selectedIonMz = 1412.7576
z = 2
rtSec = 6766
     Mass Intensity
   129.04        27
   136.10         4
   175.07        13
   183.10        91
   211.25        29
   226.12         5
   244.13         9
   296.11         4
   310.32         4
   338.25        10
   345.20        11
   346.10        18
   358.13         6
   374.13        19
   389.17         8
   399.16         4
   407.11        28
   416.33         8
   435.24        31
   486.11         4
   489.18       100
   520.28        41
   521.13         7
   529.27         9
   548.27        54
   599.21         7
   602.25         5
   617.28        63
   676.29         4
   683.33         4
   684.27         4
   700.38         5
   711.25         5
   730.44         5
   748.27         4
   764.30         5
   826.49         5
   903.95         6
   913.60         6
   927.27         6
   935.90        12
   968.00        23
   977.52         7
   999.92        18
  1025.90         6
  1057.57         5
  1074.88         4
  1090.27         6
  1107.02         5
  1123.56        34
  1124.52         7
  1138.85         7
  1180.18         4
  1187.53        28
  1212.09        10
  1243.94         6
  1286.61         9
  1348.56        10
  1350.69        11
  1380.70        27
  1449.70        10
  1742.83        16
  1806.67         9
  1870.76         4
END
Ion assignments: y1 at 175.07, y3 at 345.20, y4 at 416.33, y5 at 529.27, y6 at 676.29, y9 at 977.52, y11 at 1187.53, y12 at 1350.69, y16^2 at 935.90, y17^2 at 999.92, y18^2 at 1057.57, b3 at 338.25, b4 at 435.24, b5 at 548.27, b6 at 711.25, b7 at 826.49, b16^2 at 968.00, y4-17 at 399.16, a3 at 310.32, a4 at 407.11, a5 at 520.28, a6 at 683.33, immonium Y at 136.10
Leading candidate: (pyro)-QLLPIYDKPM(ox)IYYPLSTLM(ox)LAGIR - 0.99
Mods: cyclisation to pyroglutamate on the N-terminus, oxidation on M10 and oxidation on M19; Molecular formula: C133H210N28O35S2; Calculated monoisotopic mass: 2823.4955 Da; Error: +1.8 ppm; Explained intensity: 36%; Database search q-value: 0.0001; Observed mass: 2823.501 Da

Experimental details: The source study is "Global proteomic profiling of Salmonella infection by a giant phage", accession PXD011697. The sample under study is from Salmonella phage SPN3US. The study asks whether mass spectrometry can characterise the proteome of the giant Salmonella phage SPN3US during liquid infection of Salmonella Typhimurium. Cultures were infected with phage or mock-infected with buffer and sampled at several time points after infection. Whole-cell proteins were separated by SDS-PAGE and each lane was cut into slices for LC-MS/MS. Recorded for this sample: material: cells; medium: M9CA medium with glucose. Digestion protease: trypsin. These spectra were measured on Orbitrap Fusion Lumos. MS2 resolution: low (0.5 m/z tolerance).